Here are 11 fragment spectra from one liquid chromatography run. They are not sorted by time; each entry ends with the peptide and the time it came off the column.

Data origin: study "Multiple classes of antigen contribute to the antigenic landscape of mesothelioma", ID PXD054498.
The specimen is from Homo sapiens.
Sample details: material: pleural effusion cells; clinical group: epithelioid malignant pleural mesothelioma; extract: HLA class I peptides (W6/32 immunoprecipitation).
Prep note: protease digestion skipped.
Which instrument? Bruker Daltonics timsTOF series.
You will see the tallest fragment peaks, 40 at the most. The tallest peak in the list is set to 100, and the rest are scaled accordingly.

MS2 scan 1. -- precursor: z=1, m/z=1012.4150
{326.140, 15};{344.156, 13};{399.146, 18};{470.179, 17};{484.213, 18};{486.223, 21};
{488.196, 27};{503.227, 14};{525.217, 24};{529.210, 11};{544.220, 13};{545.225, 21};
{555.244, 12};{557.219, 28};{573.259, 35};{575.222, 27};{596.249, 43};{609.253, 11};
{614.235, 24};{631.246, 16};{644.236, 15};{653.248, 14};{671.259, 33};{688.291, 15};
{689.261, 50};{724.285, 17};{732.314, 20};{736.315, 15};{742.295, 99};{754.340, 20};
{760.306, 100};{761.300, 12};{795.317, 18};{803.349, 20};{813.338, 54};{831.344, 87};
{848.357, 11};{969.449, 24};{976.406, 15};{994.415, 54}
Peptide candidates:
  EESAASGGAAY - 99%
Labelled peaks:
| m/z | ion |
|---|---|
| 470.18 | b(5)-H2O |
| 488.20 | b(5) |
| 525.22 | y(6) |
| 557.22 | b(6)-H2O |
| 575.22 | b(6) |
| 596.25 | y(7) |
| 614.24 | b(7)-H2O |
| 671.26 | b(8)-H2O |
| 689.26 | b(8) |
| 732.31 | a(9) |
| 736.32 | y(9)-H2O |
| 742.30 | b(9)-H2O |
| 754.34 | y(9) |
| 760.31 | b(9) |
| 761.30 | b(9) isotope |
| 803.35 | a(10) |
| 813.34 | b(10)-H2O |
| 831.34 | b(10) |
| 994.42 | precursor-H2O |
Eluted at 7.5 min

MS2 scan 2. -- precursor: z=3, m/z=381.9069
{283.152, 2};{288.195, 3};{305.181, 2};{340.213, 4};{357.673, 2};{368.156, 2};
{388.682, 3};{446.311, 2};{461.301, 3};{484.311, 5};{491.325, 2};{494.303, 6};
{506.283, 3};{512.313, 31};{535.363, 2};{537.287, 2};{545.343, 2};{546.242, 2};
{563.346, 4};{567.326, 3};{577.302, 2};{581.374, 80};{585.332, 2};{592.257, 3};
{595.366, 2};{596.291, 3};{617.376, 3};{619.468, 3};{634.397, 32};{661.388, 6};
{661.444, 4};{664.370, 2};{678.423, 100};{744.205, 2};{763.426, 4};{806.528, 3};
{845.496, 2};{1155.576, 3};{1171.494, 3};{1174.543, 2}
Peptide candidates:
  RQKPAKFLR - 95%
Labelled peaks:
| m/z | ion |
|---|---|
| 288.20 | y(2) |
| 494.30 | y(8)++ |
| 545.34 | y(4)-H2O |
| 563.35 | y(4) |
| 581.37 | b(5) |
| 617.38 | y(5)-NH3 |
| 634.40 | y(5) |
Eluted at 30.8 min

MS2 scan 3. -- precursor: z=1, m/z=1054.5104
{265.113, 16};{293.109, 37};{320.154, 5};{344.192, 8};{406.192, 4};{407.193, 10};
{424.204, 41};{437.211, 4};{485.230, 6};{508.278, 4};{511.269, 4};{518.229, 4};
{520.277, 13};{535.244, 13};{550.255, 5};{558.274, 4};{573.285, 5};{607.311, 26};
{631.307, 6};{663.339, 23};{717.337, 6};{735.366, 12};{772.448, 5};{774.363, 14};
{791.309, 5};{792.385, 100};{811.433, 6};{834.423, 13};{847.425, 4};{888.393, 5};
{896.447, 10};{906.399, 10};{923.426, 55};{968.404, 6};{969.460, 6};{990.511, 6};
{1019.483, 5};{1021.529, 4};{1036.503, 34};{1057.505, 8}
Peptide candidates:
  GYVQSKEMI - 99%
Labelled peaks:
| m/z | ion |
|---|---|
| 320.15 | b(3) |
| 344.19 | QSK internal |
| 518.23 | b(5)-NH3 |
| 520.28 | y(4) |
| 535.24 | b(5) |
| 607.31 | y(5) |
| 663.34 | b(6) |
| 717.34 | y(6)-H2O |
| 735.37 | y(6) |
| 774.36 | b(7)-H2O |
| 792.39 | b(7) |
| 834.42 | y(7) |
| 906.40 | b(8)-NH3 |
| 923.43 | b(8) |
| 1036.50 | precursor-H2O |
Eluted at 18.0 min

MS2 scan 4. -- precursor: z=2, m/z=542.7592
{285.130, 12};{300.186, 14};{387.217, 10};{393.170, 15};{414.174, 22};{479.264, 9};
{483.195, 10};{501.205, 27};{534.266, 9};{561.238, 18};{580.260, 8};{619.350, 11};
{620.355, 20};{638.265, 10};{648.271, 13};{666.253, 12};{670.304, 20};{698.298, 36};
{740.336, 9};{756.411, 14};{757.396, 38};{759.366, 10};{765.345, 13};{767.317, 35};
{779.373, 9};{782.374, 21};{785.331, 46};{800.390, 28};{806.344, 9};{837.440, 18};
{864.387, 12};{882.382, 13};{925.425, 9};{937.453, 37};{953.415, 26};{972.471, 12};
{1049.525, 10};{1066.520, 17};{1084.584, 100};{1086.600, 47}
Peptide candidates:
  FHEFHSPAL - 99%
Labelled peaks:
| m/z | ion |
|---|---|
| 285.13 | b(2) |
| 300.19 | y(3) |
| 387.22 | y(4) |
| 393.17 | b(6)++ |
| 414.17 | b(3) |
| 501.21 | EFHS internal |
| 561.24 | b(4) |
| 670.30 | a(5) |
| 698.30 | b(5) |
| 767.32 | b(6)-H2O |
| 782.37 | y(7)-H2O |
| 785.33 | b(6) |
| 800.39 | y(7) |
| 864.39 | b(7)-H2O |
| 882.38 | b(7) |
| 925.43 | a(8) |
| 937.45 | y(8) |
| 953.42 | b(8) |
Eluted at 23.4 min

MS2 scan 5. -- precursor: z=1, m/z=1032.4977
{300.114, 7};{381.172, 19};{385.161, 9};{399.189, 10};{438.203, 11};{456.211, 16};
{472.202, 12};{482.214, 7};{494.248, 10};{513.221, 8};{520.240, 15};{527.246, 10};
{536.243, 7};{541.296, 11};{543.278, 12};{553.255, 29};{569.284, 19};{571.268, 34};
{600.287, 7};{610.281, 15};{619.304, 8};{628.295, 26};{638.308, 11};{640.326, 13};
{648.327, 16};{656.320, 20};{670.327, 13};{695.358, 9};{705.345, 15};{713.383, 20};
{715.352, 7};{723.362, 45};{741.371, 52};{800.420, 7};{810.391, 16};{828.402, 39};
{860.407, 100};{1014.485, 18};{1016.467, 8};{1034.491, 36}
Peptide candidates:
  ATPDSVGLSW - 99%
Labelled peaks:
| m/z | ion |
|---|---|
| 300.11 | PDS internal |
| 385.16 | b(4) |
| 399.19 | PDSV internal |
| 456.21 | PDSVG internal |
| 472.20 | b(5) |
| 543.28 | y(5)-H2O |
| 553.26 | b(6)-H2O |
| 569.28 | PDSVGL internal |
| 571.27 | b(6) |
| 600.29 | a(7) |
| 610.28 | b(7)-H2O |
| 628.30 | b(7) |
| 648.33 | y(6) |
| 713.38 | a(8) |
| 723.36 | b(8)-H2O |
| 741.37 | b(8) |
| 810.39 | b(9)-H2O |
| 828.40 | b(9) |
| 860.41 | y(8) |
| 1014.49 | precursor-H2O |
Eluted at 39.5 min

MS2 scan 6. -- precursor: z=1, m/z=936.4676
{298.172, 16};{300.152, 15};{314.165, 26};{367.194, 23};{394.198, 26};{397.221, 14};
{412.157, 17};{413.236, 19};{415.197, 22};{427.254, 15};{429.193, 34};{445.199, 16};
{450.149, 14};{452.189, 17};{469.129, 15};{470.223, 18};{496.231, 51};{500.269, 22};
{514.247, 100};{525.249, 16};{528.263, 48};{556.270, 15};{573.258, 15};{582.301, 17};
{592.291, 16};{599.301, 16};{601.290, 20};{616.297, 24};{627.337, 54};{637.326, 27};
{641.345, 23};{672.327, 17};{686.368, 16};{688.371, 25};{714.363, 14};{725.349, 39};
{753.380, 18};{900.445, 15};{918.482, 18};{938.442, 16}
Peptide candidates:
  EAVVDLSGF - 99%
Labelled peaks:
| m/z | ion |
|---|---|
| 300.15 | b(3) |
| 314.17 | VVD internal |
| 427.25 | VVDL internal |
| 496.23 | b(5)-H2O |
| 514.25 | b(5) |
| 627.34 | b(6) |
| 637.33 | y(6) |
| 686.37 | a(7) |
| 714.36 | b(7) |
| 753.38 | b(8)-H2O |
| 918.48 | precursor-H2O |
Eluted at 43.9 min

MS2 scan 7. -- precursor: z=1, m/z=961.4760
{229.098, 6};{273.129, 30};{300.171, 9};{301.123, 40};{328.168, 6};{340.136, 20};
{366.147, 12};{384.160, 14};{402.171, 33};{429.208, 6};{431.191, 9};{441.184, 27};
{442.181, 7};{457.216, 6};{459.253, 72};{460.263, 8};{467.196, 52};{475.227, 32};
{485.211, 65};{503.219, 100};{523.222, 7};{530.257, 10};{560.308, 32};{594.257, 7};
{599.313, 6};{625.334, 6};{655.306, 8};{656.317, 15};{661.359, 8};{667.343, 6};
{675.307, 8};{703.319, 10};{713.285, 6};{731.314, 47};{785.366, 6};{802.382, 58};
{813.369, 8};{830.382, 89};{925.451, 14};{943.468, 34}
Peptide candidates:
  HYTTPMVL - 99%
Labelled peaks:
| m/z | ion |
|---|---|
| 229.10 | PM internal |
| 273.13 | a(2) |
| 301.12 | b(2) |
| 328.17 | PMV internal |
| 402.17 | b(3) |
| 429.21 | TPMV internal |
| 431.19 | TTPM internal |
| 459.25 | y(4) |
| 460.26 | y(4) isotope |
| 475.23 | a(4) |
| 485.21 | b(4)-H2O |
| 503.22 | b(4) |
| 560.31 | y(5) |
| 661.36 | y(6) |
| 703.32 | a(6) |
| 713.29 | b(6)-H2O |
| 731.31 | b(6) |
| 802.38 | a(7) |
| 830.38 | b(7) |
| 943.47 | precursor-H2O |
Eluted at 29.4 min

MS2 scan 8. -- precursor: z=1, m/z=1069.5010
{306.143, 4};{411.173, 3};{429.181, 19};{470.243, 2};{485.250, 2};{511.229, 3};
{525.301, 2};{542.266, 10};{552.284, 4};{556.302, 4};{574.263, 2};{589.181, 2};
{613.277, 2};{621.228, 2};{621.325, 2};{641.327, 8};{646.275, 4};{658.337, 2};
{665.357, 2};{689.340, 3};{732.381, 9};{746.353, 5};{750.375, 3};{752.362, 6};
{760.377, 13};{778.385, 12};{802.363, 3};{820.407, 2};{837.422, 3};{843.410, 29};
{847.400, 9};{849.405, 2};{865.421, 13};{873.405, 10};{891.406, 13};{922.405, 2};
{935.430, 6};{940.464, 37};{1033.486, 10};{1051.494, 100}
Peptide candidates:
  EPPGFLHSW - 99%
Labelled peaks:
| m/z | ion |
|---|---|
| 411.17 | y(3)-H2O |
| 429.18 | y(3) |
| 485.25 | FLHS internal |
| 542.27 | y(4) |
| 552.28 | PGFLH internal |
| 641.33 | b(6) |
| 689.34 | y(5) |
| 746.35 | y(6) |
| 760.38 | b(7)-H2O |
| 778.39 | b(7) |
| 837.42 | a(8) |
| 843.41 | y(7) |
| 847.40 | b(8)-H2O |
| 865.42 | b(8) |
| 940.46 | y(8) |
| 1051.49 | precursor-H2O |
Eluted at 37.2 min

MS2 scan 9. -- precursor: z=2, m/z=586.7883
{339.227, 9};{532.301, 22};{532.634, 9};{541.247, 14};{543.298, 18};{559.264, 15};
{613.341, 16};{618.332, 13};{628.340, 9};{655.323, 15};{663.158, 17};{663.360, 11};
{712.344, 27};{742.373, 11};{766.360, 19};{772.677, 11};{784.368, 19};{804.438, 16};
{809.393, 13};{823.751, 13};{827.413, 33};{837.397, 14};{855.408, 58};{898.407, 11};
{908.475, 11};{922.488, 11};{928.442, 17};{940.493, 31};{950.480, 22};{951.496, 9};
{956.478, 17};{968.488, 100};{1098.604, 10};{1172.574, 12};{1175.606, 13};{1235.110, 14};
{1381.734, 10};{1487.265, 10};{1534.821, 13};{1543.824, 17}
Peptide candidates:
  ESWRPQALW - 99%
Labelled peaks:
| m/z | ion |
|---|---|
| 541.25 | b(4)-H2O |
| 559.26 | b(4) |
| 766.36 | b(6)-H2O |
| 784.37 | b(6) |
| 827.41 | a(7) |
| 837.40 | b(7)-H2O |
| 855.41 | b(7) |
| 940.49 | a(8) |
| 950.48 | b(8)-H2O |
| 951.50 | b(8)-H2O isotope |
| 968.49 | b(8) |
| 1172.57 | precursor |
Eluted at 40.1 min

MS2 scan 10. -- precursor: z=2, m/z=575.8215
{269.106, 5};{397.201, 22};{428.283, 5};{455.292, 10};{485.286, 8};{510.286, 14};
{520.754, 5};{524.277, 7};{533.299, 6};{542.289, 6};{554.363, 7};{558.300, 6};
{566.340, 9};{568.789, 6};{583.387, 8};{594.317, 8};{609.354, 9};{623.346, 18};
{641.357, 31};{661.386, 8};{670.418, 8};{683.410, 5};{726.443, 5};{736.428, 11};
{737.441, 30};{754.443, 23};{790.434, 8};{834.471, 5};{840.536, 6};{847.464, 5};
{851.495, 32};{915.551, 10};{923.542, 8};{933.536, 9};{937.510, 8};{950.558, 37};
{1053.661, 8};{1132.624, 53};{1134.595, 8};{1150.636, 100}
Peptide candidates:
  EAVNKVIKSY - 99%
Labelled peaks:
| m/z | ion |
|---|---|
| 269.11 | y(2) |
| 397.20 | y(3) |
| 428.28 | VIKS internal |
| 455.29 | NKVI internal |
| 485.29 | b(9)++ |
| 510.29 | y(4) |
| 524.28 | b(5)-H2O |
| 542.29 | b(5) |
| 609.35 | y(5) |
| 623.35 | b(6)-H2O |
| 641.36 | b(6) |
| 726.44 | a(7) |
| 736.43 | b(7)-H2O |
| 737.44 | y(6) |
| 754.44 | b(7) |
| 834.47 | y(7)-NH3 |
| 851.50 | y(7) |
| 933.54 | y(8)-NH3 |
| 950.56 | y(8) |
| 1150.64 | precursor |
Eluted at 13.7 min

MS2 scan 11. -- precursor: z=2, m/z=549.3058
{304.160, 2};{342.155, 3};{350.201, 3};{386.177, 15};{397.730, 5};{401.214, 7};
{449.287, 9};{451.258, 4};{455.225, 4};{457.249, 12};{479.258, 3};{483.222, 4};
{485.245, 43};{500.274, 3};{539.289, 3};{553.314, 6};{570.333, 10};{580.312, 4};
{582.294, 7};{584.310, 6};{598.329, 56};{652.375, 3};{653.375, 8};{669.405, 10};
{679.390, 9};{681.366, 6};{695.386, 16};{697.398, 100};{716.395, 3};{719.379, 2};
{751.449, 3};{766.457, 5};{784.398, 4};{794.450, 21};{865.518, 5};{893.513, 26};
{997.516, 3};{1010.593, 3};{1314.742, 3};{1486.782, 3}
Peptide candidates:
  FTHVLVPVW - 99%
Labelled peaks:
| m/z | ion |
|---|---|
| 304.16 | y(2) |
| 386.18 | b(3) |
| 397.73 | b(7)++ |
| 401.21 | y(3) |
| 449.29 | HVLV internal |
| 451.26 | THVL internal |
| 457.25 | a(4) |
| 485.25 | b(4) |
| 500.27 | y(4) |
| 570.33 | a(5) |
| 580.31 | b(5)-H2O |
| 598.33 | b(5) |
| 669.41 | a(6) |
| 679.39 | b(6)-H2O |
| 697.40 | b(6) |
| 766.46 | a(7) |
| 794.45 | b(7) |
| 865.52 | a(8) |
| 893.51 | b(8) |
Eluted at 51.0 min